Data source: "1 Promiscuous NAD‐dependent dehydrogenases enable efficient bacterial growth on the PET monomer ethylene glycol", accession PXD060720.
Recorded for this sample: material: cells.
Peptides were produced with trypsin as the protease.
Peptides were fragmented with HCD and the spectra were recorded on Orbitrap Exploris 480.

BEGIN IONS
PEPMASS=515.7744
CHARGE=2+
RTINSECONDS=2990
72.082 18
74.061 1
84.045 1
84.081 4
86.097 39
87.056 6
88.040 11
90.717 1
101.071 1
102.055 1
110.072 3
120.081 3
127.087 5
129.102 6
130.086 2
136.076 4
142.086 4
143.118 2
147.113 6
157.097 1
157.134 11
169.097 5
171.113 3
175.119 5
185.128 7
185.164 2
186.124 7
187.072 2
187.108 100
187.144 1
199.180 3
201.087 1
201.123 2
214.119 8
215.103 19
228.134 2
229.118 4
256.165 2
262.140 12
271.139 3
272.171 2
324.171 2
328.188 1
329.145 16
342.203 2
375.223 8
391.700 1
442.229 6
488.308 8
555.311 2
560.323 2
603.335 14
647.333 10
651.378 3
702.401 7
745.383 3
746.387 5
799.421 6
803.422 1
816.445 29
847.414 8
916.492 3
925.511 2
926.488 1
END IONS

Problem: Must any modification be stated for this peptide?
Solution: The answer is no.

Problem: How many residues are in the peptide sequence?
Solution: 9 residues.

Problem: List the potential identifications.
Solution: DVNVDLLDK
P(correct): 85%
Lower-ranked matches: DVNVDILDK - 15%
I/L variants: identical fragment masses.

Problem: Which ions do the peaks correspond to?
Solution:
- 147.113: y1
- 262.140: y2
- 375.223: y3
- 488.308: y4
- 603.335: y5
- 702.401: y6
- 816.445: y7
- 215.103: b2
- 329.145: b3
- 129.102: y1-H2O
- 130.086: y1-NH3
- 799.421: y7-NH3
- 88.040: a1
- 187.108: a2
- 186.124: internal VN-CO
- 201.123: internal DL-CO
- 214.119: internal VN
- 229.118: internal DL
- 328.188: internal VDL
- 342.203: internal DLL
- 442.229: internal NVDL
- 72.082: imm. V
- 84.081: imm. K-NH3
- 86.097: imm. L/I
- 87.056: imm. N